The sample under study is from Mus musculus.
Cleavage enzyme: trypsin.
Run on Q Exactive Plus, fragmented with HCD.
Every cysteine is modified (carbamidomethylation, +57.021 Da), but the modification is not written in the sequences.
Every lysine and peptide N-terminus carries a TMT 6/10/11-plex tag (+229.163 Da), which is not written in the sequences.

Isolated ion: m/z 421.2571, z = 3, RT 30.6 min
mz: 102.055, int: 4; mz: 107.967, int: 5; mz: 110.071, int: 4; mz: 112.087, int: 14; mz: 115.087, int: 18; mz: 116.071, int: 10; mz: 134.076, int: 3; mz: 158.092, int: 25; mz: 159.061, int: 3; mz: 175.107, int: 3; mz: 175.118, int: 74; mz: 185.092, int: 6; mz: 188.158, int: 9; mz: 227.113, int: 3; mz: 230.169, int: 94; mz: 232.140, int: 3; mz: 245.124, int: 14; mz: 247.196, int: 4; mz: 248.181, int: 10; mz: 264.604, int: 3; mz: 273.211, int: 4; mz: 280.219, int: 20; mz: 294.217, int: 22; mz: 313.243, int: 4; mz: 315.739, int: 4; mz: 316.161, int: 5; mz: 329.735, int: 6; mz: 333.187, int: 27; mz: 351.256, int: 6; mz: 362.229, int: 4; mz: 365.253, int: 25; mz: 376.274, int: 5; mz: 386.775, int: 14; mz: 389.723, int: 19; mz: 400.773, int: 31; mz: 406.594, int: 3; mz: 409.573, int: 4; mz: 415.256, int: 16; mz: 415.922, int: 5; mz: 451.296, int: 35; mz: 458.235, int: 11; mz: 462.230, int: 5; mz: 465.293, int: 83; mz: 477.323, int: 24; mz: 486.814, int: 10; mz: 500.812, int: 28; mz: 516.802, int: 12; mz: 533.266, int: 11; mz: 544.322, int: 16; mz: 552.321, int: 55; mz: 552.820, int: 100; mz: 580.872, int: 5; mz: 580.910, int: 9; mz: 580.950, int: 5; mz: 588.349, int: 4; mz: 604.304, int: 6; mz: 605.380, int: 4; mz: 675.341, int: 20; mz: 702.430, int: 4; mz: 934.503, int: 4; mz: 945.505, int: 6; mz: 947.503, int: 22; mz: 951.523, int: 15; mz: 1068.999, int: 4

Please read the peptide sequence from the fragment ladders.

The precursor ion at m/z 421.2571 carries charge 3+, so its neutral mass is 1260.749 Da.

y ladder as read from the C-terminus, with water plus a proton (19.018) as the base:
y1 175.118: +156.100 = R
y3 333.187: +158.069 = a gap consistent with A + S, or G + T
y4 462.230: +129.043 = E
y5 533.266: +71.036 = A
y6 604.304: +71.038 = A
y7 675.341: +71.037 = A
Delta (MH+ - last y): 586.42 = K(+229.16) with the terminal +229.16

Reading, N- to C-terminus: KAAAE(158.069 Da)R (unresolved stretches are given as masses).

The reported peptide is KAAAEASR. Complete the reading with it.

158.069: AS, 158.069 by calculation
Total: 1260.756 Da calculated, 1260.749 Da from the precursor.

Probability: 99%
Marked peaks: 102.06 (imm E) | 112.09 (imm R-NH3) | 158.09 (y1-NH3) | 175.12 (y1) | 230.17 (intact tag) | 245.12 (y2-NH3) | 294.22 (b1^2) | 316.16 (y3-NH3) | 329.74 (b2^2) | 333.19 (y3) | 365.25 (b3^2) | 400.77 (b4^2) | 415.26 (p-H2O^3) | 462.23 (y4) | 465.29 (b5^2) | 500.81 (b6^2) | 533.27 (y5) | 544.32 (b7^2) | 604.30 (y6) | 675.34 (y7)